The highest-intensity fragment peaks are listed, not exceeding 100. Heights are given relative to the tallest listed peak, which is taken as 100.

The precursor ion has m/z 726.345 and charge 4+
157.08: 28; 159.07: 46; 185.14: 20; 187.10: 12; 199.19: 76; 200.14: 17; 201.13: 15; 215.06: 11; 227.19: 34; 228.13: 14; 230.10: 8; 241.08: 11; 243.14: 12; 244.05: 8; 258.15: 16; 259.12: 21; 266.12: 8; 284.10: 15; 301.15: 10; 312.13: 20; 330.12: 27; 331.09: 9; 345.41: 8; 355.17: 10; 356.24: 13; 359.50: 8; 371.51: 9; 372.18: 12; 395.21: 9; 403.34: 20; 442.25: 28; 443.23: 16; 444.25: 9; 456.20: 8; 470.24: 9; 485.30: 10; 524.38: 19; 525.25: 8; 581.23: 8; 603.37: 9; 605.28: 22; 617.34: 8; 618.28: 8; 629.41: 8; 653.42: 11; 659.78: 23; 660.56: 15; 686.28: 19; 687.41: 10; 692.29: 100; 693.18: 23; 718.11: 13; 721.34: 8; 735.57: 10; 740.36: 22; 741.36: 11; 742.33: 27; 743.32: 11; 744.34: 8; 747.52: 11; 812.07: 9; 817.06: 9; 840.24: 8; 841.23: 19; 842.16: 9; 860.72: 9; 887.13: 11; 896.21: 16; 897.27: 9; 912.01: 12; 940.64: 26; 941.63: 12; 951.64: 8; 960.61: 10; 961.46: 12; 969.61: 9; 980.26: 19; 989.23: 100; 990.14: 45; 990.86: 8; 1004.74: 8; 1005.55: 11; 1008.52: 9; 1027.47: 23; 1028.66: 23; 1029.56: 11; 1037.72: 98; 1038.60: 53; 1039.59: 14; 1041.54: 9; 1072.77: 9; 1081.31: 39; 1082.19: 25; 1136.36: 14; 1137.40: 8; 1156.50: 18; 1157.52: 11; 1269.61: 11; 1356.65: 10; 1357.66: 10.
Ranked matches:
1) LIEEAWSPPAEGEHSLEGEVHYSAEK(+8) (prob. 99%)
Elemental formula: C122[13C]6H188N30[15N]2O45
Matched intensity: 42%
Source protein: N-alpha-acetyltransferase 25, NatB auxiliary subunit (NAA25, Q14CX7)
Location: 276-301
Taxon: Homo sapiens
Ion assignments:
| m/z | ion |
|---|---|
| 284.10 | y2+ |
| 355.17 | y3+ |
| 442.25 | y4+ |
| 605.28 | y5+ |
| 1027.47 | y9+ |
| 1156.50 | y10+ |
| 1269.61 | y11+ |
| 1356.65 | y12+ |
| 747.52 | y13++ |
| 812.07 | y14++ |
| 940.64 | y17++ |
| 989.23 | y18++ |
| 1037.72 | y19++ |
| 692.29 | y19+++ |
| 227.19 | b2+ |
| 356.24 | b3+ |
| 485.30 | b4+ |
| 266.12 | y2-H2O+ |
| 199.19 | a2+ |
| 742.33 | y6+ or b6+ |
| 1081.31 | y20++ or b20++ |
| 159.07 | imm(W) |
| 1157.52 | y10+ isotope |
| 1357.66 | y12+ isotope |

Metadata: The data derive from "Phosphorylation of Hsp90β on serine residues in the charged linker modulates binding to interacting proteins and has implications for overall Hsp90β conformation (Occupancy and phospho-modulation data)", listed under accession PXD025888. Source organism: Homo sapiens. The data come from Orbitrap Fusion. MS2 resolution: low (0.5 m/z tolerance).